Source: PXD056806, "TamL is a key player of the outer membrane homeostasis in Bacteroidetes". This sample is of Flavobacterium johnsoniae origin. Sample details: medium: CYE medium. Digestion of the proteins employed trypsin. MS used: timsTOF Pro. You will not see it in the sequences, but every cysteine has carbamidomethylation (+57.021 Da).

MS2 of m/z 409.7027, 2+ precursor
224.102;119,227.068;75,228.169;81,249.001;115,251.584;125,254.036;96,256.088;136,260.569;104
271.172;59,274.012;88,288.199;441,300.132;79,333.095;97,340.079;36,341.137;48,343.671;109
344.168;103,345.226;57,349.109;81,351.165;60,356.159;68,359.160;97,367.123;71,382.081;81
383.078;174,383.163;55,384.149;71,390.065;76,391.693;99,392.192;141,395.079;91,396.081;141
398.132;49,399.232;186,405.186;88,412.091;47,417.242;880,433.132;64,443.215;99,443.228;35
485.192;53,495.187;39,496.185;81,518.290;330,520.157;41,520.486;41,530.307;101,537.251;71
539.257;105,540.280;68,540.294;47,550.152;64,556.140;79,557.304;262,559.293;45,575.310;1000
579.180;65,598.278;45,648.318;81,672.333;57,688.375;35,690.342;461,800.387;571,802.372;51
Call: QDGTELR
Certainty: confident, 99%
Other possibilities: none
Error: -2.6 ppm; Source protein: DUF3078 domain-containing protein (BKM63_08610, A0A1J7BW74); Residues: 98-104; Precursor neutral mass: 817.391 Da; Order taken from the database: L6-R7
Explained peaks: 288.20: y2 | 417.24: y3 | 518.29: y4 | 575.31: y5 | 690.34: y6 | 271.17: y2-17 | 399.23: y3-18 | 557.30: y5-18 | 672.33: y6-18 | 227.07: b2-17 | 384.15: b4-18